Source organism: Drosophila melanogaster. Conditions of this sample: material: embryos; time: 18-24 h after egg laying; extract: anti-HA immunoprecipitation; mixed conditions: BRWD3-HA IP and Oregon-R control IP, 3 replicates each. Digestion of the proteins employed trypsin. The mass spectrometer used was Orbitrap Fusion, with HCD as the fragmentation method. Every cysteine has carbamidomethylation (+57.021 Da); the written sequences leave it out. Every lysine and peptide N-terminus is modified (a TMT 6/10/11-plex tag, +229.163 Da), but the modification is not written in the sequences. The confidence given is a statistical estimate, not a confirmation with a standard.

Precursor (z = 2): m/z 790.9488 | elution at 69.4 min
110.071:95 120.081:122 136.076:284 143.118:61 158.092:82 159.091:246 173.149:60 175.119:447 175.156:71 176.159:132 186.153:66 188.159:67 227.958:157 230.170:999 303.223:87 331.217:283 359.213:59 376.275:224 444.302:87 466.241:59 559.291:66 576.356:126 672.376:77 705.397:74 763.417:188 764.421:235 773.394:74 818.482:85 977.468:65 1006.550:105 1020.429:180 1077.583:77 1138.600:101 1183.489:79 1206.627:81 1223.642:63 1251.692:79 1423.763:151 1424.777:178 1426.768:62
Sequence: TIGFDIEAEK, 99%
Modifications: only the fixed ones | Theoretical neutral mass: 1579.8863 Da | Precursor mass error: -2.1 ppm | Intensity explained: 39% | Cleavages seen: 6 of 9 | Protein's organism: Drosophila melanogaster | Stretches of unproven order: G3-D5, A8-E9
Peak identities:
cleaved tag: 230.170
b1: 331.217
y1: 376.275
b5: 763.417
y3: 576.356
imm F: 120.081
a1: 303.223
b2: 444.302
y5: 818.482
y4: 705.397